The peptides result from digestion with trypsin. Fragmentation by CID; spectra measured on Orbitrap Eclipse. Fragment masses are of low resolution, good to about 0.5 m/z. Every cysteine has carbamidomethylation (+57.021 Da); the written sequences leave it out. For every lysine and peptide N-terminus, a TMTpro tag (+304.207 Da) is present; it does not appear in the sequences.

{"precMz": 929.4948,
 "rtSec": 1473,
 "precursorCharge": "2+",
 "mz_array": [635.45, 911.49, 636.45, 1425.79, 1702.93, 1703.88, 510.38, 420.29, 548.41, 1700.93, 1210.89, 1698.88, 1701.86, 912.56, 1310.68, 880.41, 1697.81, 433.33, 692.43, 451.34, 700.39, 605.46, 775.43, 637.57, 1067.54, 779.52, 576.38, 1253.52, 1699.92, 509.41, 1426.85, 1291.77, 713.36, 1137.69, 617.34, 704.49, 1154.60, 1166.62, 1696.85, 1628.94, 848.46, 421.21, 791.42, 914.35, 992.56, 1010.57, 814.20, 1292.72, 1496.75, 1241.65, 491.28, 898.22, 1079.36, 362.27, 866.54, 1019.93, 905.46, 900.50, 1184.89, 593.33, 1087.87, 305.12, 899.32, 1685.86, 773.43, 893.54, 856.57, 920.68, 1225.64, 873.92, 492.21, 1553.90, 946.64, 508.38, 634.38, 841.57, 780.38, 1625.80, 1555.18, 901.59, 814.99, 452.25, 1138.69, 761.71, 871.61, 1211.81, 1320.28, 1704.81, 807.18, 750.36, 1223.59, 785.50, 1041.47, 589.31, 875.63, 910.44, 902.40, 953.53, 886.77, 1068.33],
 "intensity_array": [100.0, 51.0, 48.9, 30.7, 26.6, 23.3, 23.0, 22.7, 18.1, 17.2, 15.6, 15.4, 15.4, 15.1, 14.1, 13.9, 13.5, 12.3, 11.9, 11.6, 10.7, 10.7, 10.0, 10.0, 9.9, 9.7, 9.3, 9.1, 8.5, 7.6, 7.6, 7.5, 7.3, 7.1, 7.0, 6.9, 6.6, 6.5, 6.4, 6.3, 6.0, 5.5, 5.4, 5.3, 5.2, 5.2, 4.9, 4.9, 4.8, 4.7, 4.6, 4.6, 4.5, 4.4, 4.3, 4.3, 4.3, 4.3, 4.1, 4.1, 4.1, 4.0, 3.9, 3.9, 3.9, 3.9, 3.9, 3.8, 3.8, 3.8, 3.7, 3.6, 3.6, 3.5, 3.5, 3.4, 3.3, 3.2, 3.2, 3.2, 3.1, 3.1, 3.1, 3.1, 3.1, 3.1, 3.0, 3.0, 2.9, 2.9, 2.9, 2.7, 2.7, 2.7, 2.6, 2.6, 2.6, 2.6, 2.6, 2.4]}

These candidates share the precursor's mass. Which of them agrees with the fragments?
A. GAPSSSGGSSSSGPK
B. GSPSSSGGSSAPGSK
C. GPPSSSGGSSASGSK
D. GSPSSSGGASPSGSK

A, that is, GAPSSSGGSSSSGPK. b and y ions matched in the spectrum: 26 for A, 9 for B, 6 for C and 11 for D.

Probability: 0.99
Peaks accounted for:
362.27 b1
433.33 b2
451.34 y1
452.25 y1 M+1
548.41 y2
589.31 a4
605.46 y3
617.34 b4
692.43 y4
704.49 b5
713.36 y13^2
773.43 b6-H2O
779.52 y5
780.38 y5 M+1
791.42 b6
848.46 b7
866.54 y6
905.46 b8
920.68 prec-H2O^2
953.53 y7
1010.57 y8
1067.54 y9
1137.69 y10-NH3
1154.60 y10
1166.62 b11
1223.59 y11-H2O
1225.64 a12
1241.65 y11
1253.52 b12
1310.68 b13
1425.79 y13
1426.85 y13 M+1
1496.75 y14